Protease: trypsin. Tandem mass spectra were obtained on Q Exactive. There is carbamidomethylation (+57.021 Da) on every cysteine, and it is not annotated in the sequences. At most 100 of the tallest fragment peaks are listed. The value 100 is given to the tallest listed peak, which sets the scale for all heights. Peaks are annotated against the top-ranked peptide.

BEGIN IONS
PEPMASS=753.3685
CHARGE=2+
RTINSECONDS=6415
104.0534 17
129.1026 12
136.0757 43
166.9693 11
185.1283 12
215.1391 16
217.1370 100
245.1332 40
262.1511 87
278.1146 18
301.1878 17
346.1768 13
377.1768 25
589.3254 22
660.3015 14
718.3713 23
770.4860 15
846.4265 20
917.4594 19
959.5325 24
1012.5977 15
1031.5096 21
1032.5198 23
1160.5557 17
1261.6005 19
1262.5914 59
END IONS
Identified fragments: 262.1511 (y2) | 377.1768 (y3) | 589.3254 (y5) | 718.3713 (y6) | 846.4265 (y7) | 917.4594 (y8) | 1031.5096 (y9) | 1160.5557 (y10) | 1261.6005 (y11) | 245.1332 (b2) | 346.1768 (b3) | 660.3015 (b6) | 217.1370 (a2) | 215.1391 (LT internal) | 104.0534 (imm M) | 1032.5198 (y9 13C)
Assignment: MLTENAQELVDSR 0.99
Mods: none
Formula: C61H104N18O24S
Mass error: +2.2 ppm
Intensity explained: 68%
Bonds covered: 9 of 12
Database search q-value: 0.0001